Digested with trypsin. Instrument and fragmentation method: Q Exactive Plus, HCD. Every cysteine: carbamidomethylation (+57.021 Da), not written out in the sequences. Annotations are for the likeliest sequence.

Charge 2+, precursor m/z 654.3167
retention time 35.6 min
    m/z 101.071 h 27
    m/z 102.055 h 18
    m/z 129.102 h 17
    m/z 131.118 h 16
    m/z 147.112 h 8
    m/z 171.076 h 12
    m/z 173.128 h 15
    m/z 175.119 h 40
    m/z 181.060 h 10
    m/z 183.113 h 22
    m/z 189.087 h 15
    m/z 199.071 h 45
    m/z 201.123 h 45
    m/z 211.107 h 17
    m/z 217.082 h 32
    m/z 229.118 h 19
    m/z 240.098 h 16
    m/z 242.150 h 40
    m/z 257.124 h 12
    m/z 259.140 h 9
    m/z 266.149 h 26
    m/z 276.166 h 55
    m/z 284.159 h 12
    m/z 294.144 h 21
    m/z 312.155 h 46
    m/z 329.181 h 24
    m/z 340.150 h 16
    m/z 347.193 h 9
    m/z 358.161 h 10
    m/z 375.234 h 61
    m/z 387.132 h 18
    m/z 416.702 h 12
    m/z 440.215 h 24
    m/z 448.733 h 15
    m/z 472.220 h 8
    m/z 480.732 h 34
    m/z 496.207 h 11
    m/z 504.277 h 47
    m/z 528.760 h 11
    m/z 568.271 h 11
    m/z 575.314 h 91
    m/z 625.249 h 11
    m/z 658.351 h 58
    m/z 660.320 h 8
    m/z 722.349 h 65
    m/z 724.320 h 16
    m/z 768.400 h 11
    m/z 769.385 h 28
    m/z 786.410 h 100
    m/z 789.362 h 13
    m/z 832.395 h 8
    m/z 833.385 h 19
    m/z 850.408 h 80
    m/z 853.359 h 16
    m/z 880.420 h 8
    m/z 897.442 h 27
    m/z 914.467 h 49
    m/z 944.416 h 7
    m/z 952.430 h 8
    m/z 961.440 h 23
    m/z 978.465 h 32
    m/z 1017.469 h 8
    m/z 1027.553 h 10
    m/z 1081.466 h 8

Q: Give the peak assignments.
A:
- y1 +R, 175.12
- y2 +T, 276.17
- y3 +V, 375.23
- y4 +E, 504.28
- y5 +A, 575.31
- y6 +M[Oxidation], 722.35
- y7 +Q, 850.41
- y8 +Q, 978.47
- b2 +ES, 217.08
- y2-NH3, 259.14
- y6-CH4SO, 658.35
- y7-CH4SO, 786.41
- y7-H2O, 832.40
- y7-NH3, 833.39
- y7-H2O(2+), 416.70
- y8-CH4SO, 914.47
- y8-NH3, 961.44
- y8-H2O(2+), 480.73
- y9-CH4SO, 1027.55
- b2-H2O, 199.07
- b3-H2O, 312.16
- b4-H2O, 440.22
- b5-H2O, 568.27
- a1, 102.06
- a2, 189.09
- internal-SL-CO, 173.13
- internal-SL-H2O, 183.11
- internal-SL, 201.12
- internal-LQ, 242.15
- internal-QQ, 257.12
- internal-SLQ, 329.18
- Q immonium, 101.07

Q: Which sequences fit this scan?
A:
#1 ESLQQM[Oxidation]AEVTR (secure)
Another precursor seems to contribute: EVEVEVESM[Oxidation]DK, 2+, precursor 655.30. Ions: y1 147.11, b2 229.12, b3 358.16, y4 496.21, y5 625.25, y6 724.32, y7 853.36, y8 952.43, y9 1081.47